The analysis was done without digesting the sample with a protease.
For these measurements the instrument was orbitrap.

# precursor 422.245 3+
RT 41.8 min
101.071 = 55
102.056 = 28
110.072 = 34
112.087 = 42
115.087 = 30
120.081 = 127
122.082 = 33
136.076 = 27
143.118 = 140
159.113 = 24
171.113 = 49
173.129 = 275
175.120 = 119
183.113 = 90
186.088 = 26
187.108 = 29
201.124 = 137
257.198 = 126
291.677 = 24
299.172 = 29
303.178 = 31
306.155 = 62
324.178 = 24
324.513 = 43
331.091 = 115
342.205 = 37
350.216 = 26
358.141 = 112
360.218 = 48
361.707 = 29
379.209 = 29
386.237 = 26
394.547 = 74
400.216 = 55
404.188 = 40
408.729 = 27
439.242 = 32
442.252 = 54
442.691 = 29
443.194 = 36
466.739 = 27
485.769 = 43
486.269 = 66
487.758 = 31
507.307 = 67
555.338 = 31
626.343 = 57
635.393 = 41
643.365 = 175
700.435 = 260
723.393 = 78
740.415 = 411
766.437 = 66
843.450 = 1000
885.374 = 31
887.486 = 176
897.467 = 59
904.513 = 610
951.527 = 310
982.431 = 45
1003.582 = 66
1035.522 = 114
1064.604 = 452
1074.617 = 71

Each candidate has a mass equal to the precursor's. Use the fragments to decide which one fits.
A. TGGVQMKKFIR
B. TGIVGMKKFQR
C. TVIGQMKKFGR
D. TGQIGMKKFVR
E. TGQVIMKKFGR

Option C. Ion matches (b and y): 1 for A, 2 for B, 8 for C, 2 for D and 5 for E.

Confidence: 99%
Fragment ions:
- y(9), 1064.60
- b(7)-H2O, 740.42
- y(8), 951.53
- a(2), 173.13
- b(2), 201.12
- immonium F, 120.08
- y(1), 175.12
- b(2)-H2O, 183.11
- y(4), 507.31
- y(6), 766.44
- immonium Q, 101.07
- immonium R-NH3, 112.09
- y(5), 635.39
- y(7)-NH3++, 439.24
- y(3), 379.21
- int IGQ, 299.17